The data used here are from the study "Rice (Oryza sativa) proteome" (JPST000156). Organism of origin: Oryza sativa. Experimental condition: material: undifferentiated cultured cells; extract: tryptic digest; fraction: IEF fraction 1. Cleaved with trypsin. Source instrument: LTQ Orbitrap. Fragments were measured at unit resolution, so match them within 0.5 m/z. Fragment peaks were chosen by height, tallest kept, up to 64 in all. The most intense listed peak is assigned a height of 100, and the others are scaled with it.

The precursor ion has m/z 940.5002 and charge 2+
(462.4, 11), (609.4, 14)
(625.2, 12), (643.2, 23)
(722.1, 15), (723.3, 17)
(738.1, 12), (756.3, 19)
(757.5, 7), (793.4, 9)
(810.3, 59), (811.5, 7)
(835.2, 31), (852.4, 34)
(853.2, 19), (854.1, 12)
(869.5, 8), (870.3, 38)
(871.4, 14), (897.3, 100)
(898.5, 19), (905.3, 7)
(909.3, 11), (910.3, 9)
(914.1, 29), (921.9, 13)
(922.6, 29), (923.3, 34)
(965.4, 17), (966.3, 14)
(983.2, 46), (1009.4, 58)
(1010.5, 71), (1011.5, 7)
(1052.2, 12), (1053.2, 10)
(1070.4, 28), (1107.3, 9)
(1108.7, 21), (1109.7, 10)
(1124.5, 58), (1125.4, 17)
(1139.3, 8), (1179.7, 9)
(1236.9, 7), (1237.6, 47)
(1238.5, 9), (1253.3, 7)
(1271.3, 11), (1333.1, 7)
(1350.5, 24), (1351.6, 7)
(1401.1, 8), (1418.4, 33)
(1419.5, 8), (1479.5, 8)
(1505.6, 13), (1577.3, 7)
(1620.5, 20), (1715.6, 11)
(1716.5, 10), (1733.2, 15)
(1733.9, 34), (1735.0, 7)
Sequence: LSSLEILNLSSNFSDLK (prob. 99%)
Mods: none | Molecular formula: C83H138N20O29 | Calculated mass: 1878.9939 Da | Intensity explained: 66% | Cleavages seen: 13 of 16
Annotated peaks:
ion	m/z
y8	897.3
y9	1010.5
y7	810.3
y10	1124.5
y11	1237.6
b9	983.2
b8	870.3
b8-H2O	852.4
b16	1733.9
b13	1418.4
b10	1070.4
y12	1350.5
b6	643.2
b15	1620.5
b8-H2O 13C	853.2
b7	756.3
y6	723.3
y10 13C	1125.4
b9-H2O	965.4
y5	609.4
b8 13C	871.4
b14	1505.6
b6-H2O	625.2
b16-H2O	1715.6
b16-H2O 13C	1716.5
y11 13C	1238.5
y10-NH3	1107.3
y13	1479.5
b13 13C	1419.5
b16 13C	1735.0
y7 13C	811.5
b12-H2O	1253.3
y9 13C	1011.5
b7 13C	757.5
y12 13C	1351.6